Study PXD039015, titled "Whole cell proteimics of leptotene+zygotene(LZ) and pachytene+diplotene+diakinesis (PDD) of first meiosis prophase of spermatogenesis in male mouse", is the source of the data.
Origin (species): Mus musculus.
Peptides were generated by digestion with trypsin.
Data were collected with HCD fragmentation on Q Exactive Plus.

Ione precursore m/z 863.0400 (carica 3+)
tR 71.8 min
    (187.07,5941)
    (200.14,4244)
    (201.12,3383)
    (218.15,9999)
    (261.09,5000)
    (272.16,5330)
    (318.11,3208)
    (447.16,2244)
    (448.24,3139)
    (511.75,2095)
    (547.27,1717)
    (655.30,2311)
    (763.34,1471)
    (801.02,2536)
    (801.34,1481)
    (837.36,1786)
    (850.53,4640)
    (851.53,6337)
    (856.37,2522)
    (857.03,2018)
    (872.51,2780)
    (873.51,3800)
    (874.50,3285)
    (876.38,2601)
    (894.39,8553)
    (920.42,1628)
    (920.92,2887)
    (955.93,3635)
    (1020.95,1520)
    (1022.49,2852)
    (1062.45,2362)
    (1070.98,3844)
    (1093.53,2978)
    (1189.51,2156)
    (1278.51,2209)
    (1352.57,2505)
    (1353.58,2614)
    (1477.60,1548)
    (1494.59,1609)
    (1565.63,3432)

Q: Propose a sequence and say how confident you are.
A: GEMETEAKGESESEAKGEMETEAK (0.99)

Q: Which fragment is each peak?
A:
* 218.15 = y2
* 894.39 = y8
* 187.07 = b2
* 261.09 = internal-EM
* 200.14 = y2-H2O
* 1070.98 = y20^2+
* 955.93 = y18^2+
* 1565.63 = b15
* 201.12 = y2-NH3
* 318.11 = b3
* 448.24 = y4
* 1093.53 = y10
* 920.92 = y17^2+ isotope
* 1022.49 = y9
* 876.38 = b8
* 801.02 = y22^3+
* 856.37 = y16^2+
* 1062.45 = b10
* 655.30 = y12^2+
* 447.16 = b4
* 1278.51 = b12
* 511.75 = y9^2+
* 857.03 = prec-H2O^3+
* 837.36 = y7
* 547.27 = y10^2+
* 920.42 = y17^2+
* 1494.59 = b14
* 763.34 = y14^2+